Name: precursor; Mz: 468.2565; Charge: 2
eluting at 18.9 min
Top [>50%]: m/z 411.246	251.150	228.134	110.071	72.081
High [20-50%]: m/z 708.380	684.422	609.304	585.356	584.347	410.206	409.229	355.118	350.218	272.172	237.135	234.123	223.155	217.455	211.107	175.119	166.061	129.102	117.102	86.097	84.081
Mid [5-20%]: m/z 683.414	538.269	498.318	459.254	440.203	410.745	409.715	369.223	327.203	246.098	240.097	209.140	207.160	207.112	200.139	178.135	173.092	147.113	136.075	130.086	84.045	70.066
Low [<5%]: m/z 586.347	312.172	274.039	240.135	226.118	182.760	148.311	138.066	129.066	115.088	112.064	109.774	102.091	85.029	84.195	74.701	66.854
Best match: VQVAEHPR (0.99)
Modified residues: none
Bond coverage: 6 of 7
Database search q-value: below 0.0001
Measured neutral mass: 934.498 Da
Order not fixed by the main ion series: V1-Q2
Peak labels:
  70.066 immonium P
  72.081 immonium V
  84.045 immonium E-H2O
  110.071 immonium H
  175.119 y1
  200.139 a2
  211.107 b2-NH3
  228.134 b2
  272.172 y2
  327.203 b3
  409.229 y3
  409.715 y7-H2O^2
  410.206 y7-NH3^2
  459.254 parent-H2O^2
  538.269 y4
  609.304 y5
  708.380 y6

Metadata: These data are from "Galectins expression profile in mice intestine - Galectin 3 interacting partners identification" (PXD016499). Sample origin: Mus musculus. Sample conditions: strain: C57BL/6; material: jejunum enterocytes. enzyme=trypsin. The fragmentation method was HCD.